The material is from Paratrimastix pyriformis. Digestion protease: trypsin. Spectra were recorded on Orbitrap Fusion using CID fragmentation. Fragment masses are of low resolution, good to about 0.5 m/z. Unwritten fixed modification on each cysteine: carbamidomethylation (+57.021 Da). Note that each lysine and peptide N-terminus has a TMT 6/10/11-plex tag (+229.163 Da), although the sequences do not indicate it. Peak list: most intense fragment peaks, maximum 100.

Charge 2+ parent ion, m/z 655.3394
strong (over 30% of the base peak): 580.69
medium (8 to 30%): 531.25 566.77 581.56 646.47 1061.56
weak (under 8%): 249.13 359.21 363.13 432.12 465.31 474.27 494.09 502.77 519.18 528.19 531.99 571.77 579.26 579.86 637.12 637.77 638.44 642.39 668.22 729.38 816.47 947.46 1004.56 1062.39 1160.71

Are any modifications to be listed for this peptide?
None to report.

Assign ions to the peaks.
[(249.13, "y2 +VM"), (363.13, "y4 +GG"), (668.22, "y7 +SSM"), (642.39, "b4"), (729.38, "b5 +S"), (816.47, "b6 +S"), (947.46, "b7 +M"), (1004.56, "b8 +G"), (1061.56, "b9 +G"), (646.47, "precursor-H2O²⁺"), (1062.39, "b9 M+1")]

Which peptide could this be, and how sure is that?
* LDALSSMGGVM - 99%

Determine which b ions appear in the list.
b4, b5, b6, b7, b8 and b9.

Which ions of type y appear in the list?
y2, y4 and y7.

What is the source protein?
NAD(P) transhydrogenase, mitochondrial (PAPYR_8461, B0F474), residues 668 to 678.